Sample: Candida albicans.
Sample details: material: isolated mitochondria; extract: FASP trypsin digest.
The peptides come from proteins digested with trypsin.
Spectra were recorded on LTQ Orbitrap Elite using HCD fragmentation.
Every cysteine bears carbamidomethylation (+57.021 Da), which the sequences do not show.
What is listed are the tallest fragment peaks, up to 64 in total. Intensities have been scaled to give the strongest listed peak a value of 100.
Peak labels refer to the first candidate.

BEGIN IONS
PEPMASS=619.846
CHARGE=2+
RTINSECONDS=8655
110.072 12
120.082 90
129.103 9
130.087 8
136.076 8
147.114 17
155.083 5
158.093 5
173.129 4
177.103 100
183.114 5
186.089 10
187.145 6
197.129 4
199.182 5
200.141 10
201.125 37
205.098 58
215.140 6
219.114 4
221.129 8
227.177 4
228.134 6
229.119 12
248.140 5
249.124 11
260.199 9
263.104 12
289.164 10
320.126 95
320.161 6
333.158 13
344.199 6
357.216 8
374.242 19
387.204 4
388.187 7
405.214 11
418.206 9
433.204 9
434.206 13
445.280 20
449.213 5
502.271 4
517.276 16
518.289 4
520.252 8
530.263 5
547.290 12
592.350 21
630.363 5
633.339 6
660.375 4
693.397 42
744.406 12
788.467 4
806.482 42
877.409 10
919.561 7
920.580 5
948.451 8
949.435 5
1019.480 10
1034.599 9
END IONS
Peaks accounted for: y1 at 147.11 | y2 at 260.20 | y3 at 374.24 | y4 at 445.28 | y5 at 592.35 | y6 at 693.40 | y7 at 806.48 | y8 at 919.56 | y9 at 1034.60 | b2 at 205.10 | b3 at 320.13 | y1-H2O at 129.10 | y1-NH3 at 130.09 | y3-NH3 at 357.22 | y7-H2O at 788.47 | a2 at 177.10 | internal-AN-CO at 158.09 | internal-AN at 186.09 | internal-LT-CO at 187.15 | internal-LT-H2O at 197.13 | internal-IL-CO at 199.18 | internal-NI-CO at 200.14 | internal-DI-CO at 201.13 | internal-LT at 215.14 | internal-FA at 219.11 | internal-TF-CO at 221.13 | internal-IL at 227.18 | internal-NI at 228.13 | internal-DI at 229.12 | internal-TF at 249.12 | internal-FD at 263.10 | internal-TFA at 320.16 | internal-FAN at 333.16 | internal-TFAN at 434.21 | imm. F at 120.08
Putative peptide: GFDILTFANIK
Confidence: very strong
Chemical formula: C59H91N13O16
Theoretical neutral mass: 1237.6707 Da
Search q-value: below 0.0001
Protein: Phm7p (PHM7, A0A1D8PI19)
Protein positions: 135-145
Neutral mass: 1237.677 Da